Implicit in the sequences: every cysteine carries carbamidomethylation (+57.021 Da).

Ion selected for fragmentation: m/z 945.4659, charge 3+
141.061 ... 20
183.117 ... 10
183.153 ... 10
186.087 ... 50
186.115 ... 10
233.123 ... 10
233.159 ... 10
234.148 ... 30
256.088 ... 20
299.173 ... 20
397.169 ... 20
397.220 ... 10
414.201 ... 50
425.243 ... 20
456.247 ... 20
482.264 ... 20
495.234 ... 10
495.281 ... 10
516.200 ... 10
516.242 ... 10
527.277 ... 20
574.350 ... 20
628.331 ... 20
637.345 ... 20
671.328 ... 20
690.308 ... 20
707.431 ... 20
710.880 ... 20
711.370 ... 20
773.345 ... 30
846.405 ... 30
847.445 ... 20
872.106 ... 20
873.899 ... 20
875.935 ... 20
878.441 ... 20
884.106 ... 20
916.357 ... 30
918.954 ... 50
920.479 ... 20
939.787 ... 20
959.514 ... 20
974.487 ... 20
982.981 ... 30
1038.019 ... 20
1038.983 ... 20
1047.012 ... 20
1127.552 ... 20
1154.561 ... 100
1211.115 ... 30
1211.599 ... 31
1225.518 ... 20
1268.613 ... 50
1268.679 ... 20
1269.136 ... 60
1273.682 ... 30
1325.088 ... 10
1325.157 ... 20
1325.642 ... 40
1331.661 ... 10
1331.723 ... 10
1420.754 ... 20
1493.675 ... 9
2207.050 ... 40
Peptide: ANLDLTNQQSVDDFLNSLDGTPNKSK [good, 90%]
Modified residues: none; Formula: C119H192N34O46; Explained intensity: 49%; Cleavages seen: 12 of 25; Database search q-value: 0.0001
Peak identities: 186.087: b2, 234.148: y2, 299.173: b3, 397.169: b4-NH3, 414.201: b4, 456.247: internal NLDL, 527.277: b5, 628.331: b6, 637.345: y12^2, 710.880: y13^2, 918.954: y17^2, 939.787: precursor-NH3^3, 959.514: y9, 974.487: y18-NH3^2, 982.981: y18^2, 1038.019: y19-H2O^2, 1047.012: y19^2, 1154.561: y21^2, 1211.115: y22^2, 1268.613: y23^2, 1273.682: y12, 1325.157: y24^2, 1420.754: y13, 2207.050: y20

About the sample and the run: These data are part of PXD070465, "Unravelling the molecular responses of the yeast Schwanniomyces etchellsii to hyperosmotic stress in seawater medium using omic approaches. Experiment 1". Conditions of this sample: organism: Schwanniomyces etchellsii; strain: CECT 11406; material: yeast cells. Digestion of the proteins employed trypsin. The measurements were made on TripleTOF 6600+.